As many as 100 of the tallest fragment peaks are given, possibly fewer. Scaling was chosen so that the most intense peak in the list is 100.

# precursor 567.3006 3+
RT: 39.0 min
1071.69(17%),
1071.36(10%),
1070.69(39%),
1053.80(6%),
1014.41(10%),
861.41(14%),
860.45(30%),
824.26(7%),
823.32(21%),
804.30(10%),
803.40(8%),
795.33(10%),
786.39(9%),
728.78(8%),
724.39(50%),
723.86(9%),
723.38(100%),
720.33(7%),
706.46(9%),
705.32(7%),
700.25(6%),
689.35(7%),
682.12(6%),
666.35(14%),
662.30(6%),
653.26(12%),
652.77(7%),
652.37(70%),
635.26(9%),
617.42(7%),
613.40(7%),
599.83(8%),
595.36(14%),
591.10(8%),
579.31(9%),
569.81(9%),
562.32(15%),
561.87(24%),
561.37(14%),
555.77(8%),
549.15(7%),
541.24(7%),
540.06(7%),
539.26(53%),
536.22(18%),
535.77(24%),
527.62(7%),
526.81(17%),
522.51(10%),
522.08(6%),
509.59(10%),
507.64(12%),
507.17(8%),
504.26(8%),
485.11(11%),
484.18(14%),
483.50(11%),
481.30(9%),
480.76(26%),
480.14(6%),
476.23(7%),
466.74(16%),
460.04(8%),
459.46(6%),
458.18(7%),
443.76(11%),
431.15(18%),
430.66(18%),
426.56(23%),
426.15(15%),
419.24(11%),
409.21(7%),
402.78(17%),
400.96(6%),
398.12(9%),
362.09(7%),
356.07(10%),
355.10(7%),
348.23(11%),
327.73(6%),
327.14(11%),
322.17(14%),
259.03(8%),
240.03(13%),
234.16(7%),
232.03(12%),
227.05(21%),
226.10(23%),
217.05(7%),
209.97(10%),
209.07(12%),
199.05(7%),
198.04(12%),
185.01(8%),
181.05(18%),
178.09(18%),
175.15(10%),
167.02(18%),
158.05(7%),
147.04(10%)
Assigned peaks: 158.05 (y1-NH3); 175.15 (y1); 232.03 (y2); 355.10 (b3-H2O); 356.07 (b3-NH3); 409.21 (y3-NH3); 426.15 (y3); 430.66 (y7++); 484.18 (b4-H2O); 535.77 (y9++); 539.26 (y4); 561.37 (prec-H2O+++); 599.83 (y10++); 652.37 (y5); 723.38 (y6); 728.78 (y12++); 786.39 (y13++); 860.45 (y7); 861.41 (y7 iso1); 1070.69 (y9)
Match: QDEEKPLHALLH[+57.0215]GR (prob. 75%); or something unlisted (prob. 25%)

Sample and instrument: Enzyme used for proteolysis: trypsin. Fragmentation: HCD. The fragment scans are low resolution (about ±0.5 m/z).